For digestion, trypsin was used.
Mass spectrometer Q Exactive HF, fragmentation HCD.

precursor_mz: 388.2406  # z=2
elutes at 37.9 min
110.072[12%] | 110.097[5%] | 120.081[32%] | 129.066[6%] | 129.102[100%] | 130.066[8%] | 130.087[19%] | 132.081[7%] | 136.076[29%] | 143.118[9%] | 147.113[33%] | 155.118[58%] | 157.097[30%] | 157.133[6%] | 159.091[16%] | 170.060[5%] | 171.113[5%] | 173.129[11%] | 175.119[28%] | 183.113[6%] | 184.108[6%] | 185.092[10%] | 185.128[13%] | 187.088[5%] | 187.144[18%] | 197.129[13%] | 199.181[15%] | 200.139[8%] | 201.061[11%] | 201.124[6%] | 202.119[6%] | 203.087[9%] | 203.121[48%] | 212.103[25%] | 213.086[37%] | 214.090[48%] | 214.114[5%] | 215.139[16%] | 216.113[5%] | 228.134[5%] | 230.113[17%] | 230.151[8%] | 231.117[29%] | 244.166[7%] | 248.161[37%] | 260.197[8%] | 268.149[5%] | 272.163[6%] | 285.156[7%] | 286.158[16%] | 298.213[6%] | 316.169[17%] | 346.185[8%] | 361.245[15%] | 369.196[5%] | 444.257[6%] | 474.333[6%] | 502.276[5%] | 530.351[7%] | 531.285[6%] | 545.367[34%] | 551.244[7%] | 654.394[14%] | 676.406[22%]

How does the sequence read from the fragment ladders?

The precursor is at m/z 388.2406, its charge is 2+, and its neutral mass is 774.467 Da.

y-ion series, C-terminus onward, starting at 19.018 (water plus a proton):
y1 147.113: +128.095 = K
y2 248.161: +101.048 = T
y3 361.245: +113.084 = L/I
y4 474.333: +113.088 = L/I
y5 545.367: +71.034 = A
y6 676.406: +131.039 = M
Mass difference, last y ion to MH+: 99.07 = V

The peptide VMALITK is the match, with a theoretical mass of 774.467 Da. The ladders do not distinguish L from I.

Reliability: near certain
Annotation: 129.102: y1-H2O; 130.087: y1-NH3; 147.113: y1; 203.121: a2; 230.151: y2-H2O; 231.117: b2; 248.161: y2; 298.213: internal ALI; 316.169: internal MAL; 361.245: y3; 474.333: y4; 545.367: y5; 676.406: y6